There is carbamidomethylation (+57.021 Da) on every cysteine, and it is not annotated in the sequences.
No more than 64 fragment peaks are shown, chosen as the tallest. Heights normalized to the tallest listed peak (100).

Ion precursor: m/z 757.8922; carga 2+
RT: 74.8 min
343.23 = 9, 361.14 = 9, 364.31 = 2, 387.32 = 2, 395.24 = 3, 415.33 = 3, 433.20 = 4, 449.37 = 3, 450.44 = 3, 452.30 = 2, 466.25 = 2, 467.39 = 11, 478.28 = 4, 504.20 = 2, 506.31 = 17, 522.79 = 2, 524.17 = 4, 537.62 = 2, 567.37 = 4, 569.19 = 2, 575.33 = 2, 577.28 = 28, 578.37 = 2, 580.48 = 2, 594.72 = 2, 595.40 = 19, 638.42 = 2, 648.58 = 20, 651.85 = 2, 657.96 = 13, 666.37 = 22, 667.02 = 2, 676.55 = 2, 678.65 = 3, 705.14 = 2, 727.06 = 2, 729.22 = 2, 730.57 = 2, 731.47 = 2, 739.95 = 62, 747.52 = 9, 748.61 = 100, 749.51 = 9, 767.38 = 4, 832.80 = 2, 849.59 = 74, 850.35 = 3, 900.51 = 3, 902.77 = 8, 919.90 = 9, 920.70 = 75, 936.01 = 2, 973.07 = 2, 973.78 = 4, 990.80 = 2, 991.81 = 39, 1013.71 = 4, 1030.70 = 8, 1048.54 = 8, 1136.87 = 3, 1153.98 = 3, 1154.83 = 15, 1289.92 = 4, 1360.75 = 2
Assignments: 748.61 -> y7+; 920.70 -> y9+; 849.59 -> y8+; 991.81 -> y10+; 577.28 -> b5-H2O+; 666.37 -> b6+; 648.58 -> b6-H2O+; 595.40 -> b5+; 506.31 -> b4-H2O+; 1154.83 -> y11+; 657.96 -> y12++; 467.39 -> y4+; 343.23 -> b3-H2O+; 749.51 -> y7+ M+1; 361.14 -> b3+; 1048.54 -> b10+; 902.77 -> y9-H2O+; 1030.70 -> b10-H2O+; 1289.92 -> b12+; 524.17 -> b4+; 973.78 -> y10-H2O+; 567.37 -> a5+; 767.38 -> b7+; 450.44 -> y4-NH3+; 449.37 -> y4-H2O+; 1136.87 -> y11-H2O+; 730.57 -> y7-H2O+; 1360.75 -> b13+; 580.48 -> y5+; 578.37 -> b5-H2O+ M+1
Possible sequences: {"EACYAATPAIQLAK(+8.01)": "99%"}
Mods: a heavy SILAC label on K14; Elemental formula: C60[13C]6H107N15[15N]2O21S; Calculated monoisotopic mass: 1513.7690 Da; Taxon: Staphylococcus aureus; Observed mass: 1513.770 Da; Order not shown by the fragments: E1-A2, P8-A9, Q11-L12

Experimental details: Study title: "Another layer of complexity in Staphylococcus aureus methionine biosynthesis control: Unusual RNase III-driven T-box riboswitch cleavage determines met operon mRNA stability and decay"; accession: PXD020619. Taxonomy: Staphylococcus aureus subsp. aureus str. Newman. Peptides were produced with trypsin as the protease. How were the ions fragmented? By CID. The fragment scans are low resolution (about ±0.5 m/z).